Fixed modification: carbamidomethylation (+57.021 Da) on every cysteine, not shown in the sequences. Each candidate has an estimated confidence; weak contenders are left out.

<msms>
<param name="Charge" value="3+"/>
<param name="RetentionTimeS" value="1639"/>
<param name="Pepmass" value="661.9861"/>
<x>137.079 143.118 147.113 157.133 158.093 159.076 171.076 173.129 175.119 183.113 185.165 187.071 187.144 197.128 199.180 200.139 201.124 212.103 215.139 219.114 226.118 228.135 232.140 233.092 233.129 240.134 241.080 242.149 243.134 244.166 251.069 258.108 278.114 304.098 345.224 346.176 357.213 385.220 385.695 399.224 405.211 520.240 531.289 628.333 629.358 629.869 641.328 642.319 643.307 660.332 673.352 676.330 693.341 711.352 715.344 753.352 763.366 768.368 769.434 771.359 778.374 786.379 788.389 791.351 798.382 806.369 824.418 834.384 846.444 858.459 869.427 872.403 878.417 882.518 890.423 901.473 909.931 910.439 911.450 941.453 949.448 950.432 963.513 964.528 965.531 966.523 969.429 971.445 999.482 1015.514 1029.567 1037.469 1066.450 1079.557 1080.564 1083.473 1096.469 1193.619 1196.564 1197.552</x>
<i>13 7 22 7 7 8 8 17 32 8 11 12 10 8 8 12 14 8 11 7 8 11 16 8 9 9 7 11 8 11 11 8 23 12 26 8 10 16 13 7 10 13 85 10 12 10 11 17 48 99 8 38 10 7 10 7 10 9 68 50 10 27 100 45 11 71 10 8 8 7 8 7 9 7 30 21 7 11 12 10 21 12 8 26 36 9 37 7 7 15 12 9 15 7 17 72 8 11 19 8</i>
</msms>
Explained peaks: [(175.119, "y(1)"), (232.140, "y(2)"), (345.224, "y(3)"), (531.289, "y(5)"), (660.332, "y(6)"), (788.389, "y(7)"), (901.473, "y(8)"), (1015.514, "y(9)"), (643.307, "b(6)"), (806.369, "b(7)"), (969.429, "b(8)"), (1083.473, "b(9)"), (1196.564, "b(10)"), (158.093, "y(1)-NH3"), (642.319, "y(6)-H2O"), (771.359, "y(7)-NH3"), (385.695, "y(7)-H2O++"), (1066.450, "b(9)-NH3"), (778.374, "a(7)"), (159.076, "int EG-CO"), (187.071, "int EG"), (200.139, "int IN-CO"), (215.139, "int EL-CO"), (228.135, "int IN"), (242.149, "int IQ"), (243.134, "int EL"), (258.108, "int QE"), (278.114, "int YN")]
Possible identities: {"KGDINDYYNIQEGELGR": 0.99}
Molecular formula: C85H130N24O31; Monoisotopic mass: 1982.9334 Da; Precursor error: +1.6 ppm; Intensity explained: 49%; Neutral mass: 1982.936 Da; Stretches of unproven order: K1-D6, G13-E14

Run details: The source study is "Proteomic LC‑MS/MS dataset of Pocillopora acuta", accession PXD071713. Organism(s): Pocillopora acuta. Sample details: material: whole larvae (pool of 10); time: planula larva. Proteolysis: trypsin. Note that the data were acquired on Q Exactive HF with HCD fragmentation.